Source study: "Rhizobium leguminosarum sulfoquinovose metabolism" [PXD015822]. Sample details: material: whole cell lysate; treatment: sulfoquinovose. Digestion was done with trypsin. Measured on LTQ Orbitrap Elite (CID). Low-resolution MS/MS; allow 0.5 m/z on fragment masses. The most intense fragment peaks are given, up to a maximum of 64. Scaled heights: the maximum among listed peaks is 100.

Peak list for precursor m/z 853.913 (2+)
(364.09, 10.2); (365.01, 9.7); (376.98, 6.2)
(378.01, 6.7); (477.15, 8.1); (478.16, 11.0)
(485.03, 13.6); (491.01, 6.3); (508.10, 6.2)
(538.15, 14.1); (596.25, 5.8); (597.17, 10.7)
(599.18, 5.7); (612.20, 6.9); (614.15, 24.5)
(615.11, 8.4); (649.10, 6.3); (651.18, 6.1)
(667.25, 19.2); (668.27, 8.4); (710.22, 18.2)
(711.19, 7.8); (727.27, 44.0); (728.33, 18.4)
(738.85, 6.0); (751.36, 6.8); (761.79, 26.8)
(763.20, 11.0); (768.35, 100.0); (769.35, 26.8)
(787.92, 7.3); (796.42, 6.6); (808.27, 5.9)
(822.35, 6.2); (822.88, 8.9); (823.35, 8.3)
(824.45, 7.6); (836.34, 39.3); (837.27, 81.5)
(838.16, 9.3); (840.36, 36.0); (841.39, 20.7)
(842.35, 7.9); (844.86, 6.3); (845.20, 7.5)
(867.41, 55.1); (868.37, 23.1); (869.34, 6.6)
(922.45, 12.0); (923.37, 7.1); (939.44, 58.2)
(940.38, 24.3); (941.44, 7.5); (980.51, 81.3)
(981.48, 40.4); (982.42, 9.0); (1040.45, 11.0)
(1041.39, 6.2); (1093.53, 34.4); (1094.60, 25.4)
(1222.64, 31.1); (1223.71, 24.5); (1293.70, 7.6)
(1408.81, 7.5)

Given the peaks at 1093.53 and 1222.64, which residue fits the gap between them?
The peaks are 129.11 apart, matching glutamate (E) with residue mass 129.04.

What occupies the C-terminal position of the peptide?
Lysine [K].

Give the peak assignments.
538.15 -> y5; 667.25 -> y6 +E; 768.35 -> y7 +T; 867.41 -> y8 +V; 980.51 -> y9 +L; 1093.53 -> y10 +I; 1222.64 -> y11 +E; 1293.70 -> y12 +A; 796.42 -> y15^2 +PSN; 485.03 -> b5; 614.15 -> b6 +E; 727.27 -> b7 +I; 840.36 -> b8 +L; 939.44 -> b9 +V; 1040.45 -> b10 +T; 751.36 -> y7-NH3; 738.85 -> y14-H2O^2; 596.25 -> b6-H2O; 597.17 -> b6-NH3; 710.22 -> b7-NH3; 822.35 -> b8-H2O; 823.35 -> b8-NH3; 922.45 -> b9-NH3; 844.86 -> p-H2O^2; 615.11 -> b6 13C; 668.27 -> y6 13C; 711.19 -> b7-NH3 13C; 728.33 -> b7 13C; 769.35 -> y7 13C; 841.39 -> b8 13C; 868.37 -> y8 13C; 923.37 -> b9-NH3 13C; 940.38 -> b9 13C; 981.48 -> y9 13C; 1041.39 -> b10 13C; 1094.60 -> y10 13C; 1223.71 -> y11 13C

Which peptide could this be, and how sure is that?
DPSNAEILVTENGGYK
Conf.: 99%

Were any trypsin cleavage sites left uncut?
Zero.

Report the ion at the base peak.
m/z 768.35 is y7: the last 7 residues (TENGGYK), charge 1+.